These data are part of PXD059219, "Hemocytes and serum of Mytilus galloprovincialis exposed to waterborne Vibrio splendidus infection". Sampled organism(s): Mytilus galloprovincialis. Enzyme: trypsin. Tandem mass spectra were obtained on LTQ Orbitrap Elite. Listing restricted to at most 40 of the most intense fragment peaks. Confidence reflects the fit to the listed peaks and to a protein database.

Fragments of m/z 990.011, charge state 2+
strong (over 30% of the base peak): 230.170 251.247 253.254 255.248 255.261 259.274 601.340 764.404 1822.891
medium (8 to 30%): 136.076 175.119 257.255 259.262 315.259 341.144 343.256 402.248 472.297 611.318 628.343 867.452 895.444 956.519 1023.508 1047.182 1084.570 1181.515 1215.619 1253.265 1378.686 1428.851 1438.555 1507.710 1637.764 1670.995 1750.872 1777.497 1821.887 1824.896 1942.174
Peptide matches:
- (+229.16)-LEEYMQATGVPENLR - 99%
Elemental formula: C83[13C]4H140N21[15N]O28S
Monoisotopic mass: 1978.0033 Da
Cleavages seen: 9 of 14
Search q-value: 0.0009
Fragment assignments:
ion	m/z
imm Y	136.076
y1	175.119
intact tag	230.170
a1	315.259
PEN internal	341.144
b1	343.256
y3	402.248
b2	472.297
b3	601.340
y5-NH3	611.318
y5	628.343
b4	764.404
a5	867.452
b5	895.444
y9	956.519
b6	1023.508
y10	1084.570
y11	1215.619
y12	1378.686
y13	1507.710